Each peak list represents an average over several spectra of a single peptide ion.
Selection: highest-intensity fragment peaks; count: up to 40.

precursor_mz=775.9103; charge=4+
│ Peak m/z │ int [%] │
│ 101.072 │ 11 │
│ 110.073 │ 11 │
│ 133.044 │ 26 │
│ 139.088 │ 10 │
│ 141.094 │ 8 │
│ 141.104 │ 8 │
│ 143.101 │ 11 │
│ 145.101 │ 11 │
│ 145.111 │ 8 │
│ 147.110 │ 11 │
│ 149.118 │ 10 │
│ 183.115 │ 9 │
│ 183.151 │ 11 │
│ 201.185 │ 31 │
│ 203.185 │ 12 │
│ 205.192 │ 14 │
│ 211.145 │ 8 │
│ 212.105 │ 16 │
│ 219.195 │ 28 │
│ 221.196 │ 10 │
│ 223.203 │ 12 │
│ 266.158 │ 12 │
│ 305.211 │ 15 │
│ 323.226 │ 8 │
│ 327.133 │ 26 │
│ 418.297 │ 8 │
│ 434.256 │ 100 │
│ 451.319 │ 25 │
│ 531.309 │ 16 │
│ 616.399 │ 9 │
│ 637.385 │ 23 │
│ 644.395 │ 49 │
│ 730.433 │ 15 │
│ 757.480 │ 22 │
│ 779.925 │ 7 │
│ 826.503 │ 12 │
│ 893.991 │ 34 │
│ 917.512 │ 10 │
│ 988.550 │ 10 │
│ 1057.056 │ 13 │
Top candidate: [iTRAQ8plex]-EPILC[Carbamidomethyl]APNDPDDARPLSAVQGEK[iTRAQ8plex] (confidence 90%)
Chemical formula: C119[13C]14H218N36[15N]2O44S
Matched intensity: 64%
Protein match: Aconitate hydratase B (acnB, P36683)
Peaks accounted for: 451.319 -> y1 | 637.385 -> y3 | 730.433 -> y11++ | 893.991 -> y14++ | 1057.056 -> y17++ | 434.256 -> b1 | 531.309 -> b2 | 644.395 -> b3 | 757.480 -> b4 | 917.512 -> b5 | 988.550 -> b6 | 616.399 -> a3 | 183.151 -> internal-PI-CO | 211.145 -> internal-PI | 212.105 -> internal-PN | 327.133 -> internal-PND | 101.072 -> immonium Q | 133.044 -> immonium C(cam) | 305.211 -> tag ion

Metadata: Sample organism: Escherichia coli. Tandem mass spectra were obtained by HCD.